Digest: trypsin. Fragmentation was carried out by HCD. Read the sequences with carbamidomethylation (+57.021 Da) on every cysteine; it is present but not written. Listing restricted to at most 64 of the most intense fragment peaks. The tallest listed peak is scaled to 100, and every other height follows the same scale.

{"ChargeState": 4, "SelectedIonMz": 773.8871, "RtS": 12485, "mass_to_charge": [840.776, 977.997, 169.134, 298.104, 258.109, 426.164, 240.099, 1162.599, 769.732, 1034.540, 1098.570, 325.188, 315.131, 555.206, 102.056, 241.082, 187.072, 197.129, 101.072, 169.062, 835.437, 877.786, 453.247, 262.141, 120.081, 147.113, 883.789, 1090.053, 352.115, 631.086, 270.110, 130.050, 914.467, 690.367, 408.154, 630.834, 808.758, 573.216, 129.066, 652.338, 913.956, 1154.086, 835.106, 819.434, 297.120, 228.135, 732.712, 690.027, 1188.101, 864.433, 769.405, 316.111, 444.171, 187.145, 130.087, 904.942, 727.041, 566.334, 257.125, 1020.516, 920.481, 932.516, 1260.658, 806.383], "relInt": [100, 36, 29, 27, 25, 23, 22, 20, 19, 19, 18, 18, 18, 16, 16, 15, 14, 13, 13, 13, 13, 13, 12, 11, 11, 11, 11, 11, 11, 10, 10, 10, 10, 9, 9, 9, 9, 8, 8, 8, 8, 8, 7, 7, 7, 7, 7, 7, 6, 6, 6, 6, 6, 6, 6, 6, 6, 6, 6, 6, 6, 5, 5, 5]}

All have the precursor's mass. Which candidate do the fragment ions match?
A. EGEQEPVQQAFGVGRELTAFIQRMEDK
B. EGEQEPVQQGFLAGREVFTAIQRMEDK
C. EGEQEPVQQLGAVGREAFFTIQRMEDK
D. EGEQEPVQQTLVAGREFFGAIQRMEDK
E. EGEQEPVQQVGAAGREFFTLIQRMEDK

C. b and y ion matches: 15 for A, 15 for B, 19 for C, 15 for D and 15 for E.

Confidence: almost certain, 99%
Labelled peaks: 101.072 is imm(Q); 102.056 is a1; 120.081 is imm(F); 129.066 is internal GA; 130.087 is y1-NH3; 147.113 is y1; 169.062 is b2-H2O; 169.134 is internal PV-CO; 187.072 is b2; 197.129 is internal PV; 228.135 is internal VQ; 240.099 is internal EQ-H2O; 257.125 is internal QQ; 258.109 is internal EQ; 262.141 is y2; 297.120 is internal GEQ-H2O; 298.104 is b3-H2O; 315.131 is internal GEQ; 316.111 is b3; 325.188 is internal PVQ; 426.164 is b4-H2O; 444.171 is b4; 453.247 is internal PVQQ; 555.206 is b5-H2O; 566.334 is internal PVQQL; 573.216 is b5; 652.338 is y17+++; 690.027 is y18+++; 690.367 is y18+++ isotope; 732.712 is y19+++; 806.383 is y6; 840.776 is y22+++; 864.433 is y14++; 883.789 is y23+++; 977.997 is y17++; 1020.516 is y8; 1034.540 is y18++; 1090.053 is y19-NH3++; 1098.570 is y19++; 1154.086 is y20-NH3++; 1162.599 is y20++; 1260.658 is y22++